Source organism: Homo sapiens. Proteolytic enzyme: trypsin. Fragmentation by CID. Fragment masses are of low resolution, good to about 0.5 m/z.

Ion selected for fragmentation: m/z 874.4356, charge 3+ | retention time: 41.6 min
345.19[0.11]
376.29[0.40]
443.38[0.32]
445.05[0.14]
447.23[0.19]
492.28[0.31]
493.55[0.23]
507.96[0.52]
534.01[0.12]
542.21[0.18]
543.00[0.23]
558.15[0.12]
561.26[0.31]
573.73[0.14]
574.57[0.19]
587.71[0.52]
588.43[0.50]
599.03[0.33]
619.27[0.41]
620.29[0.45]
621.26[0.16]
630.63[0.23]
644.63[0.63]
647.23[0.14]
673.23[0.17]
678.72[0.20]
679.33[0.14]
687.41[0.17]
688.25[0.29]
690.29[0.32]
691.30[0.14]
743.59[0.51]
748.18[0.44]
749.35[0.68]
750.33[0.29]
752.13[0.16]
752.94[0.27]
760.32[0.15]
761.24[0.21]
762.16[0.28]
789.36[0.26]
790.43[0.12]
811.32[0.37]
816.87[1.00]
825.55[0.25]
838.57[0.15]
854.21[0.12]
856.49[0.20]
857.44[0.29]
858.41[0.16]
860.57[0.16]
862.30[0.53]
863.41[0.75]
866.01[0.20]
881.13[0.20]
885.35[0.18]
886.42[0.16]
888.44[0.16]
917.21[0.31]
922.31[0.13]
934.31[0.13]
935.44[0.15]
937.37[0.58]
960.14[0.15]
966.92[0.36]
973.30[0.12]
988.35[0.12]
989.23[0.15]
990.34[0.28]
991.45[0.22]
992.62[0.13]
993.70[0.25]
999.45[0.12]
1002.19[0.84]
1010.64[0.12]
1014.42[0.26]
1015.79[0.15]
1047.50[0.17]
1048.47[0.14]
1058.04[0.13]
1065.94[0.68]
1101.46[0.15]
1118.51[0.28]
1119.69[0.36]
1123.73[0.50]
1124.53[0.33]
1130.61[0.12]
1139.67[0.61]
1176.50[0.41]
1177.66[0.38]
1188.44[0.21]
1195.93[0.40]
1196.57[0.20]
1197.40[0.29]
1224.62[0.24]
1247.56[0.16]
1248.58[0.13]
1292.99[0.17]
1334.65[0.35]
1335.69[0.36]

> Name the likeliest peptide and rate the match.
{"[TMT6plex]-FLEEHEC[Carbamidomethyl]LSEQQLEQFLGR": 0.99}

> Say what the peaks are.
- y3, 345.19
- y4, 492.28
- y5, 620.29
- y6, 749.35
- y7, 862.30
- y8, 990.34
- y9, 1118.51
- y10, 1247.56
- y11, 1334.65
- y16^2+, 1002.19
- b3, 619.27
- b5, 885.35
- b5^2+, 443.38
- b6, 1014.42
- b6^2+, 507.96
- b7^2+, 587.71
- b9^2+, 688.25
- b11^2+, 816.87
- b15^2+, 1065.94
- b17^2+, 1195.93
- a5, 857.44
- y15^2+ or b13^2+, 937.37
- y5 M+1, 621.26
- y6 M+1, 750.33
- y8 M+1, 991.45
- y10 M+1, 1248.58
- y11 M+1, 1335.69

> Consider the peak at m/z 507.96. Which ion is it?
At m/z 507.96: b6^2+, corresponding to the first 6 residues (FLEEHE), charge 2+.

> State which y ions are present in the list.
y3, y4, y5, y6, y7, y8, y9, y10, y11 and y16.

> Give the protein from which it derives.
Potassium channel subfamily K member 1 (KCNK1, O00180), residues 63 to 81.